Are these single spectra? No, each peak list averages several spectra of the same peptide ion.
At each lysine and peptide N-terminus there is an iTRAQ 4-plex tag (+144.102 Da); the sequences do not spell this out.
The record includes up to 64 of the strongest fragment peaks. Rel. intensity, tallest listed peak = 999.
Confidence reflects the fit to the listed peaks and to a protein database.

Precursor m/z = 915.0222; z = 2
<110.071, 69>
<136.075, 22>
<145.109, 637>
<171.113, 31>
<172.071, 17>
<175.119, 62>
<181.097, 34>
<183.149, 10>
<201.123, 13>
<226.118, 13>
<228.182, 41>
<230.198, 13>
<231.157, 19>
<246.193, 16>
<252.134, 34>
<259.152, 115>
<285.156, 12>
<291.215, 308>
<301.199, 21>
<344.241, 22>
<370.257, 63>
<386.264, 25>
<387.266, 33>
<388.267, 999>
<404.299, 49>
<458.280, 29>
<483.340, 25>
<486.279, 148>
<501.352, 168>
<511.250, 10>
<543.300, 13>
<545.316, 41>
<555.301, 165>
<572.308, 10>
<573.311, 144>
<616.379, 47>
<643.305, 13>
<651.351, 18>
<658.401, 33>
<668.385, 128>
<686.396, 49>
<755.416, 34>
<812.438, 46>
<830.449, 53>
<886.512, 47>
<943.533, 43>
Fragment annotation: {"291.22": "y1", "388.27": "y2", "501.35": "y3", "616.38": "y4", "886.51": "y7", "259.15": "b1", "486.28": "b3", "573.31": "b4", "686.40": "b5", "830.45": "b7", "943.53": "b8", "370.26": "y2-H2O", "483.34": "y3-H2O", "555.30": "b4-H2O", "668.39": "b5-H2O", "755.42": "b6-H2O", "812.44": "b7-H2O", "231.16": "a1", "344.24": "a2", "458.28": "a3", "545.32": "a4", "658.40": "a5", "171.11": "int. GI", "172.07": "int. GN", "201.12": "int. SI", "285.16": "int. IGN", "145.11": "whole tag"}
Candidate: NINSISGIGNVDIPK - 99%
Mods: only the fixed ones
Molecular formula: C74[13C]6H137N21[15N]2O25
Calculated monoisotopic mass: 1828.0298 Da
Explained intensity: 87%
Residues whose order the peaks leave open: I2-N3, S6-G7, G9-V11

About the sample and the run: Biological source: Plasmodium falciparum. The fragmentation method was HCD.